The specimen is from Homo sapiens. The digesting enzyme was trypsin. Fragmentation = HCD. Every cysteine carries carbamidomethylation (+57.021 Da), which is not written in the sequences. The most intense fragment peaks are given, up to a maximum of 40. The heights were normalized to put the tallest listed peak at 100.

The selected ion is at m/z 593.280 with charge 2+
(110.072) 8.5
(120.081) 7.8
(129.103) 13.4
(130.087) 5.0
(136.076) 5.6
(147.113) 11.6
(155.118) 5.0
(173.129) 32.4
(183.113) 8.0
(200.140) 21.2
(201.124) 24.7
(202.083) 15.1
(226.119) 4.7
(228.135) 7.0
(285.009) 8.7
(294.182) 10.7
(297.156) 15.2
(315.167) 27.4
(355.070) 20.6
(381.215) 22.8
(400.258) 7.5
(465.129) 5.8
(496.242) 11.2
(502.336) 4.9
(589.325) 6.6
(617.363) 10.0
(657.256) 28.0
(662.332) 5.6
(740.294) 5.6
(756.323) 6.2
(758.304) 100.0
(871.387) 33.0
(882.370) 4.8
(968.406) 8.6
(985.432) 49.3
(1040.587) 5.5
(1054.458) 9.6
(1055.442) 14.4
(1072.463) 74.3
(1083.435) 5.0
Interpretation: ISN[+0.9840]ITCDSFK
Certainty: 98%
Runners-up: none found
Share of listed intensity explained: 46%
Stretches of unproven order: N3-C6
Fragment matches: 147.113 (y1) | 294.182 (y2) | 381.215 (y3) | 496.242 (y4) | 985.432 (y8) | 1072.463 (y9) | 201.124 (b2) | 129.103 (y1-H2O) | 130.087 (y1-NH3) | 740.294 (y6-NH3) | 968.406 (y8-NH3) | 1054.458 (y9-H2O) | 1055.442 (y9-NH3) | 183.113 (b2-H2O) | 173.129 (a2) | 120.081 (imm F)